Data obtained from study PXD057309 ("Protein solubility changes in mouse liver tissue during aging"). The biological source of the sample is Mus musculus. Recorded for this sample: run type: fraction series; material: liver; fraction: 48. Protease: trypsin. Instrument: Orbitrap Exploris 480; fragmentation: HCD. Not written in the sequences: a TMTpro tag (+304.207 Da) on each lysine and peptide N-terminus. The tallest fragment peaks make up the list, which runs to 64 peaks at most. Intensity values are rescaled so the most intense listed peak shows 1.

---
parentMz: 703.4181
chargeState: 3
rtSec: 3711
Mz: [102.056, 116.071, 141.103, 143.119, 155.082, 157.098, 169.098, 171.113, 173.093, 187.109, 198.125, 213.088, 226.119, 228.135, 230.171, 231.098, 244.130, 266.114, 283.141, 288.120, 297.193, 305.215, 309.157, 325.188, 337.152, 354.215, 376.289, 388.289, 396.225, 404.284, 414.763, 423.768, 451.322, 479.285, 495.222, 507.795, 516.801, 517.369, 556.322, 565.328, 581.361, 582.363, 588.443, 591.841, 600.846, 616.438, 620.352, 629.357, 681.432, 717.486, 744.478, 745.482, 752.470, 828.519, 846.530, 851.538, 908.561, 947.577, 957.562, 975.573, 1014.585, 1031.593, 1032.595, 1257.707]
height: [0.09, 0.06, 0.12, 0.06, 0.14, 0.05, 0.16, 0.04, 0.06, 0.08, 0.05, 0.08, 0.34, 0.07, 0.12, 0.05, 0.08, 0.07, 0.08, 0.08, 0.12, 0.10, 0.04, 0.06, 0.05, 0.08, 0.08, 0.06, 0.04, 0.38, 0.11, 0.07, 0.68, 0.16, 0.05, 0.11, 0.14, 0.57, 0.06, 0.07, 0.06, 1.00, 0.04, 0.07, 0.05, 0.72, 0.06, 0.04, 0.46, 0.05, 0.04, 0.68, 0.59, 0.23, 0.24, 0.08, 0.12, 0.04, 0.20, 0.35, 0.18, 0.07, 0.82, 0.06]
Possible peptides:
1) VLVETEGPAGVAVMK (secure)
Modifications: only the fixed ones
Elemental formula: C82[13C]14H164N18[15N]4O27S
Theoretical neutral mass: 2107.2208 Da
Share of listed intensity explained: 82%
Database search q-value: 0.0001
Observed mass: 2107.232 Da
Order not fixed by the main ion series: P8-A9
Fragment matches: 582.363 (y2); 1032.595 (b7); 616.438 (b3); 745.482 (b4); 451.322 (y1); 752.470 (y4); 517.369 (b2); 681.432 (y3); 404.284 (b1); 975.573 (b6); 226.119 (int. GPA); 846.530 (b5); 828.519 (b5-18); 957.562 (b6-18); 1014.585 (b7-18); 169.098 (int. PA); 155.082 (int. GP); 141.103 (int. PA-28); 908.561 (y6); 305.215 (cleaved tag); 102.056 (immonium E); 283.141 (int. GPAG); 288.120 (int. TEG); 376.289 (a1); 213.088 (int. ET-18); 851.538 (y5); 228.135 (int. AGV); 143.119 (int. VA-28); 1257.707 (b10); 325.188 (int. PAGV); 717.486 (a4); 231.098 (int. ET); 157.098 (int. GV); 396.225 (int. PAGVA); 588.443 (a3); 171.113 (int. VA); 947.577 (a6)